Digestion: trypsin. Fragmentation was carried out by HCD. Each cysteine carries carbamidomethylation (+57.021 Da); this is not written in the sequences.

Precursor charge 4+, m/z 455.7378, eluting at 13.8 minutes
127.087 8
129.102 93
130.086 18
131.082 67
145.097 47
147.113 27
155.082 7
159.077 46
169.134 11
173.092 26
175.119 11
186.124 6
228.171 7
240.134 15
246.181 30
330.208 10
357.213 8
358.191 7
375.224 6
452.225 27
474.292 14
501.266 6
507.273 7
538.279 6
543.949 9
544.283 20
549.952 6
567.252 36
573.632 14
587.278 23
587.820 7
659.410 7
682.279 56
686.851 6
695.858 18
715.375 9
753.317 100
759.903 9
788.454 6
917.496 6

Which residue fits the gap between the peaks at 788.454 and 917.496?
The observed gap, 129.042, agrees with the residue mass of glutamate (E), 129.043.

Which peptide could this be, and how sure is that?
TAEKTDKEEEGKVEVK
Match confidence: confident, 99%
Runners-up: nothing close

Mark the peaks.
129.102 y(1)-H2O
130.086 y(1)-NH3
145.097 a(2)
147.113 y(1)
155.082 b(2)-H2O
173.092 b(2)
228.171 y(2)-H2O
246.181 y(2)
330.208 y(6)++
357.213 y(3)-H2O
375.224 y(3)
452.225 b(8)++
474.292 y(4)
549.952 y(14)+++
573.632 y(15)+++
587.820 y(10)++
659.410 y(6)
686.851 y(12)-H2O++
695.858 y(12)++
759.903 y(13)++
788.454 y(7)
917.496 y(8)